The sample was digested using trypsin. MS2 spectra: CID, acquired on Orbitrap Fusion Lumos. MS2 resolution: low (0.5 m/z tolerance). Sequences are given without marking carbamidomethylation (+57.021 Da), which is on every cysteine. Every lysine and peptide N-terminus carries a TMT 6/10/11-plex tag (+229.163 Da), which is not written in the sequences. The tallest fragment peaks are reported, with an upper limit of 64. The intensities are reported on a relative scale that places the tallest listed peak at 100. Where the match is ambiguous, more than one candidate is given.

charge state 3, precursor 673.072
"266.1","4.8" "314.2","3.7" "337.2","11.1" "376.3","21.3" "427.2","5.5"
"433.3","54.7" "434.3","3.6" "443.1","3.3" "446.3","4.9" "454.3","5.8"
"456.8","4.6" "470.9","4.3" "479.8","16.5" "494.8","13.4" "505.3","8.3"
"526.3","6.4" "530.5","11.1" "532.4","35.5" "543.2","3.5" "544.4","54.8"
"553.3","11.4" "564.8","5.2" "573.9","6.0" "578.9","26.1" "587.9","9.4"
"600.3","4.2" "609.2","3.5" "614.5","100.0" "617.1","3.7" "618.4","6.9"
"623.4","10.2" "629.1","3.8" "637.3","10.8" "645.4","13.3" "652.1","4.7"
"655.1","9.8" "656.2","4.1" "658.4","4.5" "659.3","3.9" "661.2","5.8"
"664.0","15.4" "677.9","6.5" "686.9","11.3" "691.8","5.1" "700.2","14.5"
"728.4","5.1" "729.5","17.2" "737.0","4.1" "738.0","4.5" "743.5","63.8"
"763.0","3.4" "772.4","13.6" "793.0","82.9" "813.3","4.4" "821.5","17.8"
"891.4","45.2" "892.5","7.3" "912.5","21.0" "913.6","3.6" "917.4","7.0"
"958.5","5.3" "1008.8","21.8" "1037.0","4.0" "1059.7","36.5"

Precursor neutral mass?
Evaluating 3 × (m/z − 1.00728) gives 2016.194 Da.

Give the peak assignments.
376.3 [y1] | 433.3 [y2] | 434.3 [y2 isotope] | 479.8 [y7^2] | 530.5 [b7^2] | 532.4 [y3] | 544.4 [y8-18^2] | 553.3 [y8^2] | 578.9 [b8^2] | 645.4 [y4] | 686.9 [b10^2] | 700.2 [b4] | 743.5 [b11^2] | 772.4 [y12-18^2] | 793.0 [b12^2] | 821.5 [b13^2] | 912.5 [b6] | 913.6 [b6 isotope] | 958.5 [y7] | 1059.7 [b7]

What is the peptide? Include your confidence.
ILEDLVFPSEIVGK - 99%

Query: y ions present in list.
y1, y2, y3, y4, y7 and y8.

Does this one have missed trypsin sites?
No site was missed.